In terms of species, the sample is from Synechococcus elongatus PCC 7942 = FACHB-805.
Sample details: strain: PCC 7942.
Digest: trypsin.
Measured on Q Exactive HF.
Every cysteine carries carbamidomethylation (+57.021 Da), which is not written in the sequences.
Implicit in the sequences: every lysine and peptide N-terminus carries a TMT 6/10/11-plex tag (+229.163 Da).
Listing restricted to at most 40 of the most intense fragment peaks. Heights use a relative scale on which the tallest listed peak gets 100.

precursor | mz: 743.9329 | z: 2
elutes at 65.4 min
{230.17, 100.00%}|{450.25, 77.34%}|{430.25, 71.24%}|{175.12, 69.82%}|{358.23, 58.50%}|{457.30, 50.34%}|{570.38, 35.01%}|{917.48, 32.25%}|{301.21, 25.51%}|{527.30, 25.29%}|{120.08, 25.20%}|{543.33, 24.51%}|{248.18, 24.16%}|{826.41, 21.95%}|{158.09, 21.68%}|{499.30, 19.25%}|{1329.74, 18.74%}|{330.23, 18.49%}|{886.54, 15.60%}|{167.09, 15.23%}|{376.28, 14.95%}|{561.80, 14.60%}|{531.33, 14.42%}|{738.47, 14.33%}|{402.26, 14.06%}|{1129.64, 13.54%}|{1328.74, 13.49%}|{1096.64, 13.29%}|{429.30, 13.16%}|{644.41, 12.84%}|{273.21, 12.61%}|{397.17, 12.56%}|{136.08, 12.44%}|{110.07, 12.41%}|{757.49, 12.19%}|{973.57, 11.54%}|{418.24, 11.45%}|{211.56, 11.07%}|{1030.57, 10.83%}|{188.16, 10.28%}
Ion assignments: 175.12 is y1 +R, 450.25 is y4 +AGF, 917.48 is y9, 1030.57 is y10 +L, 1129.64 is y11 +V, 358.23 is b1 +Q, 457.30 is b2 +V, 570.38 is b3 +L, 738.47 is b5 +PA, 158.09 is y1-NH3, 330.23 is a1, 429.30 is a2, 120.08 is immonium F, 230.17 is tag ion
Potential peptides: {"QVLPAIADAGFR": "99%"}
Modifications: only the fixed ones
Theoretical neutral mass: 1485.8507 Da
Share of listed intensity explained: 54%
Measured neutral mass: 1485.851 Da
Residues whose order the peaks leave open: P4-A5, I6-D8, A9-F11